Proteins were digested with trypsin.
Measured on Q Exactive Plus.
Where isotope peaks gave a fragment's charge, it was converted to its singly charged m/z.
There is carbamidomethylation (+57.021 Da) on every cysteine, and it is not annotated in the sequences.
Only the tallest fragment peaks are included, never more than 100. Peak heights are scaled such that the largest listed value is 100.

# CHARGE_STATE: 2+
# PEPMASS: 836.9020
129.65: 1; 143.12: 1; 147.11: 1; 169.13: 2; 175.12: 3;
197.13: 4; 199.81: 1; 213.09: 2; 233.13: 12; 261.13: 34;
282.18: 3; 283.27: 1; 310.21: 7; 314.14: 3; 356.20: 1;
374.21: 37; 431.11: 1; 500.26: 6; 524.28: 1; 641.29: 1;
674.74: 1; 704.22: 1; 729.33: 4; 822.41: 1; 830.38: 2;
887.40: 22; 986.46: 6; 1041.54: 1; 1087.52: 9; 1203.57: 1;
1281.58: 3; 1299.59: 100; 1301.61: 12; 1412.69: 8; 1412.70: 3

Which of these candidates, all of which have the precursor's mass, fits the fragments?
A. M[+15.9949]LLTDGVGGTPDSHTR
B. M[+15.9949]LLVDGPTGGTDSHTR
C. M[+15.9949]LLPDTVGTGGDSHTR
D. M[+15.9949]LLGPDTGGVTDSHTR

C; M[+15.9949]LLPDTVGTGGDSHTR.

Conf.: near certain, 99%
What each peak is: {"175.12": "y1", "197.13": "b2-CH4SO", "213.09": "int. PD", "233.13": "a2", "261.13": "b2", "310.21": "b3-CH4SO", "314.14": "int. PDT", "356.20": "b3-H2O", "374.21": "b3", "500.26": "y4", "641.29": "y13-H2O 2+", "729.33": "y7", "830.38": "y8", "887.40": "y9", "986.46": "y10", "1087.52": "y11", "1281.58": "y13-H2O", "1299.59": "y13", "1412.69": "y14"}